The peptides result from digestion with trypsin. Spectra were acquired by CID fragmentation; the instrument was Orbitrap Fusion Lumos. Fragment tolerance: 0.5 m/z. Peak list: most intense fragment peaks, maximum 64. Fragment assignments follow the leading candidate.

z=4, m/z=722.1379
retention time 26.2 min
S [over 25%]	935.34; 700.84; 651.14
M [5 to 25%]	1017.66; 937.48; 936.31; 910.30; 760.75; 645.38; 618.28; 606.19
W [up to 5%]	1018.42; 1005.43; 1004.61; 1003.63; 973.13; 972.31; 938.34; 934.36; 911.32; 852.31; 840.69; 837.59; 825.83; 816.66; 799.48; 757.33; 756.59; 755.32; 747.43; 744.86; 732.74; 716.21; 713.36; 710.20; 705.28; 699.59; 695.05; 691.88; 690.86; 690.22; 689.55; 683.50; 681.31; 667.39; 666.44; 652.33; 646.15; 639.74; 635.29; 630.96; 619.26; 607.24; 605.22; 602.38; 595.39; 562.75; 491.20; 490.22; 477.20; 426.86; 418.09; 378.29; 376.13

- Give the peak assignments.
  y(2) +NK[TMT6plex]	490.22
y(3) +Q	618.28
y(5) +PH	852.31
y(13)+++	651.14
b(4)	606.19
b(7) +LTD	935.34
b(10)++ +PVK[TMT6plex]	744.86
b(15)++	1017.66
y(13)-H2O+++ or y(13)-NH3+++	645.38
b(4) isotope	607.24
b(7) isotope	936.31

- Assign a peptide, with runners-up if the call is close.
  [TMT6plex]-GGFDLTDPVK[TMT6plex]QGAEC[Carbamidomethyl]PHQNK[TMT6plex] (very high, 99%)

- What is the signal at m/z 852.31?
  The m/z 852.31 peak is y(5), meaning the last 5 residues (PHQNK), charge 1+.

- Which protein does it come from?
  Centrosomal protein of 192 kDa (CEP192, Q8TEP8), residues 382 to 401.

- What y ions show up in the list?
  y2, y3, y5 and y13.